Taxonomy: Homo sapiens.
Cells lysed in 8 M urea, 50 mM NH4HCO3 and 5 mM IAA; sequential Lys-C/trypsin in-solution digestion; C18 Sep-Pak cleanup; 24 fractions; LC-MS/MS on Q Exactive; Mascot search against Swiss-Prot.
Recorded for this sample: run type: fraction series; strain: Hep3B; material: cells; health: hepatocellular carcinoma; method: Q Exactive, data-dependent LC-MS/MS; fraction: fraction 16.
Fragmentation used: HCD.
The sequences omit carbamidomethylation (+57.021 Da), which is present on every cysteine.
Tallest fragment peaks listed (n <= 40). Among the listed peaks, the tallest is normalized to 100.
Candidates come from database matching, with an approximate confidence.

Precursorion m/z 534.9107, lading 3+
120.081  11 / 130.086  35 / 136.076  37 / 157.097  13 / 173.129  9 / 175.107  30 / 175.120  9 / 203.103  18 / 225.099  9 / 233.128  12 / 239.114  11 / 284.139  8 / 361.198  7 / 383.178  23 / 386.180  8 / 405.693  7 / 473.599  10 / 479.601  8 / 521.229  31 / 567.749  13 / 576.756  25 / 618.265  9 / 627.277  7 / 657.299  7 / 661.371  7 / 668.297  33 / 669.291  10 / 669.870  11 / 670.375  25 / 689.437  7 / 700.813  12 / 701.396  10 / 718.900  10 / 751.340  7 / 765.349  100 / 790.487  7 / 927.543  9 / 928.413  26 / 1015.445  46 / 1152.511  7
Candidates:
1) TTFTHSYPFCWR (confidence 0.99)
Molecular formula: C75H99N19O19S
Monoisotopic mass: 1601.7085 Da
Precursor error: +1.1 ppm
Bonds covered: 11 of 11
Source protein: Isoleucine--tRNA ligase, cytoplasmic (IARS1, P41252)
Species: Homo sapiens
Precursor neutral mass: 1601.710 Da
Residues the ladder does not order: none
Peak annotations: 120.081 immonium F; 136.076 immonium Y; 175.107 a2; 175.120 y1; 203.103 b2; 225.099 internal HS; 239.114 internal TH; 361.198 y2; 383.178 y5++; 386.180 internal FTH; 521.229 y3; 567.749 y8-H2O++; 576.756 y8++; 627.277 y9++; 657.299 b6-H2O; 668.297 y4; 700.813 y10++; 751.340 y11++; 765.349 y5; 928.413 y6; 1015.445 y7; 1152.511 y8